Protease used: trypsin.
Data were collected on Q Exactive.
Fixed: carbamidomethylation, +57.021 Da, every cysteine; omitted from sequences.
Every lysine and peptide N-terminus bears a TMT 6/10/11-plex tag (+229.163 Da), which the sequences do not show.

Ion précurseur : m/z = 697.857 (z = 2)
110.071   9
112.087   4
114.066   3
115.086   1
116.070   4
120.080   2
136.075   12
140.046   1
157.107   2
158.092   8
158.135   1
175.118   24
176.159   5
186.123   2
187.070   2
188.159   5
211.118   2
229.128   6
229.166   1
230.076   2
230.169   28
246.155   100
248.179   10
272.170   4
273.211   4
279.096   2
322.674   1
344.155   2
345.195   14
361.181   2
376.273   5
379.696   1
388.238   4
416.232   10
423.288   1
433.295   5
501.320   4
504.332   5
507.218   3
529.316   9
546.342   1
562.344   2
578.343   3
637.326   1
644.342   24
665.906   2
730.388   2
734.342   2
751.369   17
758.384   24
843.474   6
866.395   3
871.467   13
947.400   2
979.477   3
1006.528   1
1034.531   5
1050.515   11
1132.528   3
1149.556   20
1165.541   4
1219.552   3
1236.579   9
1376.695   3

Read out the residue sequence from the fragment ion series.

Neutral precursor mass: 1393.699 Da, from m/z 697.857 at charge 2+.

y-ion ladder, read starting at the C-terminus, from H2O plus a proton (19.018):
y1 175.118: +156.100 = R
y2 246.155: +71.037 = A
y3 361.181: +115.026 = D
y5 637.326: +276.145 = a gap that fits L/I + Y (order open)
y6 751.369: +114.043 = N
y7 866.395: +115.026 = D
y8 979.477: +113.082 = L/I
y9 1050.515: +71.038 = A
MH+ minus the last y ion: 344.19 = D with the terminal +229.16

Reading the b ions from the N-terminus, with a proton (1.007) as the start:
b1 345.195: +344.188 = D with the terminal +229.16
b2 416.232: +71.037 = A
b3 529.316: +113.084 = L/I
b4 644.342: +115.026 = D
b5 758.384: +114.042 = N
b6 871.467: +113.083 = L/I
b7 1034.531: +163.064 = Y
b8 1149.556: +115.025 = D
Delta mass, final b ion to full peptide (MH+ minus water): 227.14 = a gap that fits A + R, or L/I + N, or Q + V (order open)

So the match is DALDNIYDAR, and its mass works out to 1393.704 Da. Note that the steps do not separate L from I.

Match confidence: almost certain
Peak annotations: 112.087 is imm R-NH3, 136.075 is imm Y, 157.107 is y1-H2O+, 158.092 is y1-NH3+, 175.118 is y1+, 187.070 is int DA, 229.128 is y2-NH3+, 230.076 is int DN, 230.169 is tag ion, 246.155 is y2+, 279.096 is int YD, 344.155 is y3-NH3+, 345.195 is b1+, 361.181 is y3+, 388.238 is a2+, 416.232 is b2+, 501.320 is a3+, 507.218 is y4-NH3+, 529.316 is b3+, 637.326 is y5+, 644.342 is b4+, 730.388 is a5+, 734.342 is y6-NH3+, 751.369 is y6+, 758.384 is b5+, 843.474 is a6+, 866.395 is y7+, 871.467 is b6+, 979.477 is y8+, 1006.528 is a7+, 1034.531 is b7+, 1050.515 is y9+, 1132.528 is b8-NH3+, 1149.556 is b8+